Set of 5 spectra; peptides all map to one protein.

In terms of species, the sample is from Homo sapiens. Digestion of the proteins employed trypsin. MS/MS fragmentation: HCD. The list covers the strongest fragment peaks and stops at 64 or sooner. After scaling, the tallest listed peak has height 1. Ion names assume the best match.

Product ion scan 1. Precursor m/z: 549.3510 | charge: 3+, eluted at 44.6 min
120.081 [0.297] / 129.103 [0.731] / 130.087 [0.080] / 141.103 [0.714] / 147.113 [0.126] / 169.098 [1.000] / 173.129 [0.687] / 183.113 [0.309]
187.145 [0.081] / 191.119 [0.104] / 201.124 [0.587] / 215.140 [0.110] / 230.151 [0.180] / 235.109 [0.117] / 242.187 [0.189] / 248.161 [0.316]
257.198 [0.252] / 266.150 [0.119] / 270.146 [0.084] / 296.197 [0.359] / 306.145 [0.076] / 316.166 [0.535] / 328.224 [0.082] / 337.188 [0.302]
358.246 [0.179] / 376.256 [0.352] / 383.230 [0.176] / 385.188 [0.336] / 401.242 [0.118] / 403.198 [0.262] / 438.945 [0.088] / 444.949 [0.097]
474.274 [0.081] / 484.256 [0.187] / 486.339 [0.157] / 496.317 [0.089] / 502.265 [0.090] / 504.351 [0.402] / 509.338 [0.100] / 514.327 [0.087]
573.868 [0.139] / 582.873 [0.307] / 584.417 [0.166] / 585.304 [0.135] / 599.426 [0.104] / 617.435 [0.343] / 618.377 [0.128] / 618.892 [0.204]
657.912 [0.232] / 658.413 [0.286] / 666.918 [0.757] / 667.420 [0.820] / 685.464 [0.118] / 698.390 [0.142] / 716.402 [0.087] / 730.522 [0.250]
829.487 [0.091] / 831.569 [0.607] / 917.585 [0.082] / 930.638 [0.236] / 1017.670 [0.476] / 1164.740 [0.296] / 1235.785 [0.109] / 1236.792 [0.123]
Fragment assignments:
ion	m/z
y1	147.113
y2	248.161
y3	376.256
y4	504.351
y5	617.435
y6	730.522
y7	831.569
y8	930.638
y9	1017.670
y9++	509.338
y10	1164.740
y10++	582.873
y11	1235.785
y12++	666.918
y12+++	444.949
b2	201.124
b7	716.402
y1-H2O	129.103
y1-NH3	130.087
y2-H2O	230.151
y3-H2O	358.246
y4-H2O	486.339
y5-H2O	599.426
y10-H2O++	573.868
y12-H2O++	657.912
b2-H2O	183.113
b3-H2O	296.197
b7-H2O	698.390
a2	173.129
internal-PA-CO	141.103
internal-PA	169.098
internal-TL-CO	187.145
internal-TL	215.140
internal-FS	235.109
internal-IK	242.187
internal-KK	257.198
internal-AFS	306.145
internal-PAF	316.166
internal-TLI	328.224
internal-SVTL	401.242
internal-PAFS	403.198
internal-PAFSV	502.265
imm(F)	120.081
y12-H2O++ 13C	658.413
y12++ 13C	667.420
y11 13C	1236.792
First choice: ISIPAFSVTLIKKTK
Estimated confidence: high

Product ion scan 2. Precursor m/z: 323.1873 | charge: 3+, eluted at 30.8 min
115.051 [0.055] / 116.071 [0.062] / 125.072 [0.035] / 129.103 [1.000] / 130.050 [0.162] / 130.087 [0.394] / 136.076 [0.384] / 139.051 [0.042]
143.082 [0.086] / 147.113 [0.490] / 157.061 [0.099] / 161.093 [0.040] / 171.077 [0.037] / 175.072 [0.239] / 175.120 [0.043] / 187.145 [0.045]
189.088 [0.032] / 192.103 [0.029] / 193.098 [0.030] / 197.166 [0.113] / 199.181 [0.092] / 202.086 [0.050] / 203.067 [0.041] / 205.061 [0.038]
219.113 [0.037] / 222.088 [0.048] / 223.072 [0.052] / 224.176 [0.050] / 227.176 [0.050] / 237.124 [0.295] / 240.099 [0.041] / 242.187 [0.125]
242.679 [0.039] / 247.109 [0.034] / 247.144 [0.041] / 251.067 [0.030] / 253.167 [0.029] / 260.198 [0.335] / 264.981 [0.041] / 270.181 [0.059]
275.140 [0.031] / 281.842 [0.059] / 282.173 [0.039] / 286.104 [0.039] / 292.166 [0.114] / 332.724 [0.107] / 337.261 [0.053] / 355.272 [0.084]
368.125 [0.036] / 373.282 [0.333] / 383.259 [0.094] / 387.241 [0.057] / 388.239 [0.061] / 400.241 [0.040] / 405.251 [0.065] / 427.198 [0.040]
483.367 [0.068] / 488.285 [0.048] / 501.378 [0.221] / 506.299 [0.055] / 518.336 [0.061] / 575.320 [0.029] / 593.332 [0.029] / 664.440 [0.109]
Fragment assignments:
ion	m/z
y1	147.113
y2	260.198
y3	373.282
y3++	187.145
y4	501.378
y5	664.440
y5++	332.724
b2	203.067
y1-H2O	129.103
y1-NH3	130.087
y2-H2O	242.187
y3-H2O	355.272
y4-H2O	483.367
y4-NH3++	242.679
b3-H2O	286.104
a2	175.072
internal-ST-CO	161.093
internal-ST-H2O	171.077
internal-ST	189.088
internal-LL-CO	199.181
internal-LL	227.176
internal-YK	292.166
internal-YKL	405.251
internal-TYKL	506.299
internal-YKLL	518.336
imm(Y)	136.076
First choice: DSTYKLLK
Estimated confidence: very high

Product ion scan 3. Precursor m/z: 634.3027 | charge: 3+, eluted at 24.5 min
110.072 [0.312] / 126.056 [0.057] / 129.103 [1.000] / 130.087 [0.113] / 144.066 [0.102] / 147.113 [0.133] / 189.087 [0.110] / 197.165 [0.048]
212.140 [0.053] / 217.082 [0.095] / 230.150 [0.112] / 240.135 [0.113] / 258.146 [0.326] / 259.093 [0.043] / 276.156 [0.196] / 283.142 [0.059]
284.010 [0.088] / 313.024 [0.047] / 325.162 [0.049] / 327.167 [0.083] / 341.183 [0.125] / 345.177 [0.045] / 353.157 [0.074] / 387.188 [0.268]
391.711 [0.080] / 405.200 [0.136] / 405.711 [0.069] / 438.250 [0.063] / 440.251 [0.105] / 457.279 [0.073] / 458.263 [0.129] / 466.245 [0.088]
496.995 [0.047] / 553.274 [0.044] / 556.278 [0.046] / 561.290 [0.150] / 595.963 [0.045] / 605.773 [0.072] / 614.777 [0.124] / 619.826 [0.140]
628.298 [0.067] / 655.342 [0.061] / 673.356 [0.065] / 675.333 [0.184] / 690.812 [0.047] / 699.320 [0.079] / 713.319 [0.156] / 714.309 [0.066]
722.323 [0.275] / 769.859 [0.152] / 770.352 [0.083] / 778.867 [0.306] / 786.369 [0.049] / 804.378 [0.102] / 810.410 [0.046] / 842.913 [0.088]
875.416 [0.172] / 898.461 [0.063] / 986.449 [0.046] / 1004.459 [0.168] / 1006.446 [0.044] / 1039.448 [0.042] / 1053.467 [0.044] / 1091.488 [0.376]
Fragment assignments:
ion	m/z
y1	147.113
y2	276.156
y3	405.200
y5	561.290
y6	675.333
y7	804.378
y8	875.416
y9	1004.459
y10	1091.488
y11++	614.777
y14++	722.323
y15++	778.867
y16++	842.913
b2	217.082
b3	345.177
b4	458.263
b5++	258.146
b7	673.356
b8	810.410
b8++	405.711
b14++	699.320
y1-H2O	129.103
y1-NH3	130.087
y3-H2O	387.188
y7-H2O	786.369
y9-H2O	986.449
y11-H2O++	605.773
y14-H2O++	713.319
y15-H2O++	769.859
y15-NH3++	770.352
b3-H2O	327.167
b4-H2O	440.251
b7-H2O	655.342
b14-NH3++	690.812
a2	189.087
parent-H2O+++	628.298
internal-EE	259.093
internal-GSAH	353.157
imm(H)	110.072
First choice: ESKLGSAHSEAENGVEEK
Estimated confidence: very high

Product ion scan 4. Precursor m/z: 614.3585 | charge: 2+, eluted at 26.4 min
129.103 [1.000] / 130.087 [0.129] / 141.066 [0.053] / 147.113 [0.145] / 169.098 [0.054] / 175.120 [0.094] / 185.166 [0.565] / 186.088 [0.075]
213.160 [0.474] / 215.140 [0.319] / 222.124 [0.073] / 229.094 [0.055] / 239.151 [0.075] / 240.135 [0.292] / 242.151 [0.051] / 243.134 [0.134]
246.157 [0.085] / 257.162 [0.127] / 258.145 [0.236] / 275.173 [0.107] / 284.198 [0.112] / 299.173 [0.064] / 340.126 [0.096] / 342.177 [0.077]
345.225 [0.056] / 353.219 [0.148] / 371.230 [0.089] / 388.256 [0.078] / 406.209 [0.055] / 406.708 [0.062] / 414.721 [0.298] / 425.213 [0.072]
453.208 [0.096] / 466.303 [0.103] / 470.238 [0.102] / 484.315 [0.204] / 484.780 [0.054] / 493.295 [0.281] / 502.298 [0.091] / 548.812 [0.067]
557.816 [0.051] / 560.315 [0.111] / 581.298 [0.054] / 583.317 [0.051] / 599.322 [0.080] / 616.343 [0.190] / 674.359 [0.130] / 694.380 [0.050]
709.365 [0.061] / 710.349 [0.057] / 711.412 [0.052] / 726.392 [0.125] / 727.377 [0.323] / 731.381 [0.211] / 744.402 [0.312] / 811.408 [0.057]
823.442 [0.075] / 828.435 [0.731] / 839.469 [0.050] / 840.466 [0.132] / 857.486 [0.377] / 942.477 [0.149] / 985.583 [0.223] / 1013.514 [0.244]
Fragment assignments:
ion	m/z
y1	147.113
y2	275.173
y3	388.256
y4	502.298
y5	616.343
y6	744.402
y7	857.486
y8	985.583
y8++	493.295
y9++	557.816
b2	243.134
b3	371.230
b4	484.315
b7	840.466
y1-H2O	129.103
y1-NH3	130.087
y2-H2O	257.162
y2-NH3	258.145
y5-NH3	599.322
y6-NH3	727.377
y8-NH3++	484.780
y9-H2O++	548.812
b3-H2O	353.219
b4-H2O	466.303
a2	215.140
internal-NNL	342.177
internal-IQNN	470.238
First choice: LEKIQNNLQK
Estimated confidence: very high

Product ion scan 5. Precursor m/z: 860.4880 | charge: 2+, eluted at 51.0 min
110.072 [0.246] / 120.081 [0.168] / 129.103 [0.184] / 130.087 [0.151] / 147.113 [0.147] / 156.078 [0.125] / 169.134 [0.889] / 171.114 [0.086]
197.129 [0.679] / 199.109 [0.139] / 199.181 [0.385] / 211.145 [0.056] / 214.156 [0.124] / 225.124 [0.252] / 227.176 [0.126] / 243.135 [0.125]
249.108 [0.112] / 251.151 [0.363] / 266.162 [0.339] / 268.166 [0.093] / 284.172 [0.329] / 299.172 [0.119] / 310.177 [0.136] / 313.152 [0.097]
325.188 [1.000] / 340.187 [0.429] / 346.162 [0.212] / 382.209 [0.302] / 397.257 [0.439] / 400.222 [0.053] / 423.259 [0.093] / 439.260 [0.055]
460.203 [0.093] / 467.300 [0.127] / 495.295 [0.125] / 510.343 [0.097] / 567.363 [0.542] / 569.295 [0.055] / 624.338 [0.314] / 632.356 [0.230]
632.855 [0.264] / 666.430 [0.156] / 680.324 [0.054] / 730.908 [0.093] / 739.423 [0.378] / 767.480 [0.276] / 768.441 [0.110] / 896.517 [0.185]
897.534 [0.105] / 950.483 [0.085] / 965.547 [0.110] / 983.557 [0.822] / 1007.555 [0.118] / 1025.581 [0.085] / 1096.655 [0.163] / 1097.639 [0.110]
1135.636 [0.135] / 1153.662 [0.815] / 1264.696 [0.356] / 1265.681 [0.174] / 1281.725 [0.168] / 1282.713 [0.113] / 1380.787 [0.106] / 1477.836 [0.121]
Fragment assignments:
ion	m/z
y1	147.113
y2	284.172
y3	397.257
y4	510.343
y5	567.363
y6	666.430
y7	767.480
y8	896.517
y9	983.557
y11	1153.662
y12	1281.725
y13	1380.787
y14	1477.836
y14++	739.423
b2	243.135
b3	340.187
b4	439.260
b6	624.338
y1-H2O	129.103
y1-NH3	130.087
y2-H2O	266.162
y9-H2O	965.547
y12-NH3	1264.696
y12-H2O++	632.356
y12-NH3++	632.855
y14-NH3++	730.908
b2-H2O	225.124
internal-PV-CO	169.134
internal-GL	171.114
internal-PV	197.129
internal-IL-CO	199.181
internal-LP	211.145
internal-IL	227.176
internal-LH	251.151
internal-QGL	299.172
internal-PVQ	325.188
internal-PVQG	382.209
internal-PVQGL	495.295
imm(H)	110.072
First choice: [Acetyl]-SLPVQGLSETVGILHK
Estimated confidence: very high

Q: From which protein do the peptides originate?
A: GRAM domain-containing protein 2B (GRAMD2B, Q96HH9).

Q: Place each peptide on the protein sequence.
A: ESKLGSAHSEAENGVEEK (21-38), ISIPAFSVTLIKKTK (163-177), DSTYKLLK (204-211), SLPVQGLSETVGILHK (319-334), LEKIQNNLQK (417-426).

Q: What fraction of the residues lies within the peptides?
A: Coverage: 67 of 432 residues, 16%.